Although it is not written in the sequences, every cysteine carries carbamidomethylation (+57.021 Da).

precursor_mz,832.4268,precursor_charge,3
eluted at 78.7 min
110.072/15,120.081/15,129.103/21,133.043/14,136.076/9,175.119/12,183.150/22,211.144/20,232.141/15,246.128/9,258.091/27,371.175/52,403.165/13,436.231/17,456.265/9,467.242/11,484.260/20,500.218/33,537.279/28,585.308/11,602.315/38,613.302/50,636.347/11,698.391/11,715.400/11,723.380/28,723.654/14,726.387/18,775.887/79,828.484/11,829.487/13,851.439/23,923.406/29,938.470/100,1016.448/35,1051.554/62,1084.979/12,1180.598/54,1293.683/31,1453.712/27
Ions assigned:
ion	m/z
y1 +R	175.12
y2 +G	232.14
y4 +GF	436.23
y5 +T	537.28
y6 +V	636.35
y7 +S	723.38
y8 +Q	851.44
y9 +S	938.47
y10 +I	1051.55
y11 +E	1180.60
y12 +L	1293.68
y13 +C	1453.71
y14++ +P	775.89
int. LP-CO	183.15
int. LP	211.14
int. PC	258.09
int. LPC	371.18
int. CLE	403.17
int. LPCL	484.26
int. PCLE	500.22
int. PCLEI	613.30
immonium F	120.08
immonium C(cam)	133.04
Hits:
  (carb)-FTGAQVGKLPCLEISQSVTGFGR, almost certain, 99%
PTMs: carbamylation on the N-terminus | Precursor error: -2.1 ppm | Matched intensity: 73% | Protein: DNA polymerase delta catalytic subunit (POLD1, P28340) | Residues: 703-725 | Species: Homo sapiens

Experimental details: The analysed material came from Homo sapiens. Conditions of this sample: material: bladder tissue; method: LC-MS/MS, Q Exactive HF. Precursors were fragmented using HCD.